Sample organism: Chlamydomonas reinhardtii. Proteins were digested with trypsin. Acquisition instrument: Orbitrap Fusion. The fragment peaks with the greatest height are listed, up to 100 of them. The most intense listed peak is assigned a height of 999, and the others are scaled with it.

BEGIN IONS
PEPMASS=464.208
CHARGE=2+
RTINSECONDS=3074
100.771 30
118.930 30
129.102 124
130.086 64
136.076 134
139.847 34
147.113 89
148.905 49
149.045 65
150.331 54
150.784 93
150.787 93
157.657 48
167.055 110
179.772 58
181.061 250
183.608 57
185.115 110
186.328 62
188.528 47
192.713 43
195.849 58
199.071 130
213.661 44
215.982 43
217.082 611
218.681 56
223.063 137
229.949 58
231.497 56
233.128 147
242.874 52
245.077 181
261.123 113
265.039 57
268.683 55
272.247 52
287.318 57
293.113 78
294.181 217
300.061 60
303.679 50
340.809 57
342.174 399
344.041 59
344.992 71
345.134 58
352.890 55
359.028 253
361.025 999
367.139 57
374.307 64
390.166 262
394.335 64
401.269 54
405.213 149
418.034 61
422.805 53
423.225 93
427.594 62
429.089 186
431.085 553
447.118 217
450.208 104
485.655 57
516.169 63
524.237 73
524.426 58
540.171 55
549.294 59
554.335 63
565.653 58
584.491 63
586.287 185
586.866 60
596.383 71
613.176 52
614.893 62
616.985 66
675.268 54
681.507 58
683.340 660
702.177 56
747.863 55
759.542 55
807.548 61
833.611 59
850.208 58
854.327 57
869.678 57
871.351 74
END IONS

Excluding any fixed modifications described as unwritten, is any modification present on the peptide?
No.

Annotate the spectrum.
y1-H2O 129.102, y1-NH3 130.086, imm Y 136.076, y1 147.113, a2 217.082, b2 245.077, y2 294.181, y5++ 342.174, int EPY 390.166, y3-H2O 405.213, y3 423.225, y4 586.287, y5 683.340

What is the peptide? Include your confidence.
1) DEPYEFK (prob. 0.99)

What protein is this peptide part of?
peptidylprolyl isomerase (CHLRE_02g095122v5, A0A2K3E1T2), residues 78 to 84.